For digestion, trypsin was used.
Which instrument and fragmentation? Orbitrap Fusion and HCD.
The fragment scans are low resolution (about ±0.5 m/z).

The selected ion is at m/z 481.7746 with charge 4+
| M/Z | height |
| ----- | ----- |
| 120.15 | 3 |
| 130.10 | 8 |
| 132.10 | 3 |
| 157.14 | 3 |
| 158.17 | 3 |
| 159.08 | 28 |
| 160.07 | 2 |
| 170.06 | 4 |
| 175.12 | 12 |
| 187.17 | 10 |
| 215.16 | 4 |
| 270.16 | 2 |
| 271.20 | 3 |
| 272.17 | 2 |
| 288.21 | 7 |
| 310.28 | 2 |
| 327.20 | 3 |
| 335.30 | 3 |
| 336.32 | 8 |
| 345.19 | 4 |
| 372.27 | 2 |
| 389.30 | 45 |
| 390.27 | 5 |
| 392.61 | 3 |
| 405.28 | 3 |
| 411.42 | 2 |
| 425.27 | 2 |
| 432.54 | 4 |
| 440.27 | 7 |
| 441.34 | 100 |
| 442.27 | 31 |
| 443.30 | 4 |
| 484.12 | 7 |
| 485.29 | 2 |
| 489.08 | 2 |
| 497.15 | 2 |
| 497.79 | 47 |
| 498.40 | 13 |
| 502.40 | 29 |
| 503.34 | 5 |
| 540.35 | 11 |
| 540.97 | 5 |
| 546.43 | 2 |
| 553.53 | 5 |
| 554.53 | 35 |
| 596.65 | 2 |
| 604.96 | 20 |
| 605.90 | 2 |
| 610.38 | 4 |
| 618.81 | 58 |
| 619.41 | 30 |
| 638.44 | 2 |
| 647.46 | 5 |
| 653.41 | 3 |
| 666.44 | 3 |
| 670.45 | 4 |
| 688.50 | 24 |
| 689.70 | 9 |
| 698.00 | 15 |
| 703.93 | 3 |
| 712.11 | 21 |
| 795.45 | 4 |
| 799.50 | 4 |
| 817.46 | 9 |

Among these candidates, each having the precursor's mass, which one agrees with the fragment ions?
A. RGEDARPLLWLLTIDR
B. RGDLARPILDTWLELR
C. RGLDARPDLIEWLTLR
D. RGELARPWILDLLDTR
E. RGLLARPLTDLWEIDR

Answer: C
b and y ions that find a matching peak: 2 for A, 12 for B, 17 for C, 5 for D and 4 for E.

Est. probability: 0.99
Explained peaks: 157.14: y1-H2O, 159.08: imm(W), 175.12: y1, 271.20: y2-NH3, 288.21: y2, 327.20: b3, 372.27: y3-NH3, 389.30: y3, 390.27: y3 M+1, 441.34: b8^2, 497.79: b9^2, 502.40: y4, 503.34: y4 M+1, 554.53: b10^2, 618.81: b11^2, 670.45: y5-H2O, 688.50: y5, 689.70: y5 M+1, 712.11: b12^2, 817.46: y6